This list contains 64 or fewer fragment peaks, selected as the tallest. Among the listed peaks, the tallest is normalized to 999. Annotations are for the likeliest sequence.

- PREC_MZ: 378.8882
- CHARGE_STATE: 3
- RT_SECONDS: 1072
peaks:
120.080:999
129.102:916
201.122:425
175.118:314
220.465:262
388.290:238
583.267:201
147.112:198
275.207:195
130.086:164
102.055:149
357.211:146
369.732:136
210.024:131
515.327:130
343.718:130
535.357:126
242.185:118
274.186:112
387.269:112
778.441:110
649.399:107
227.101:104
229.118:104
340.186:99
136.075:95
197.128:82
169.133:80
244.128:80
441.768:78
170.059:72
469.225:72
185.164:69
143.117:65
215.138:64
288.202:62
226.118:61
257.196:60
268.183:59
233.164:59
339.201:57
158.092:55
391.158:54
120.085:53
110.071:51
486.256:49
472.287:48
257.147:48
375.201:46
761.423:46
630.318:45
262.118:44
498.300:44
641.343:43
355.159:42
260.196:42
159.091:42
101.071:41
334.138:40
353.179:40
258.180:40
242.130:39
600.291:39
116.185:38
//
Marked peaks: 147.11 y1 | 275.21 y2 | 388.29 y3 | 535.36 y4 | 268.18 y4++ | 649.40 y5 | 778.44 y6 | 244.13 b2 | 357.21 b3 | 486.26 b4 | 600.29 b5 | 129.10 y1-H2O | 130.09 y1-NH3 | 257.20 y2-H2O | 258.18 y2-NH3 | 226.12 b2-H2O | 227.10 b2-NH3 | 339.20 b3-H2O | 340.19 b3-NH3 | 469.23 b4-NH3 | 583.27 b5-NH3 | 201.12 int(DL-CO) | 229.12 int(DL) | 242.19 int(LK) | 262.12 int(NF) | 375.20 int(NFL) | 391.16 int(Q[+0.9840]NF) | 120.08 Imm-F
Top candidate: KDLQ[+0.9840]NFLKK (95%)
Modified residues: deamidation on Q4
Chemical formula: C52H87N13O15
Calculated mass: 1133.6445 Da
Precursor error: -1.5 ppm
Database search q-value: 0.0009
Source protein: Protein S100-A9 (S100A9, P06702)
Location: 43-51
Protein's organism: Homo sapiens
Precursor neutral mass: 1133.643 Da

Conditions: The sample under study is from Homo sapiens. Recorded for this sample: material: ancient dental calculus. Protease for the digest: trypsin.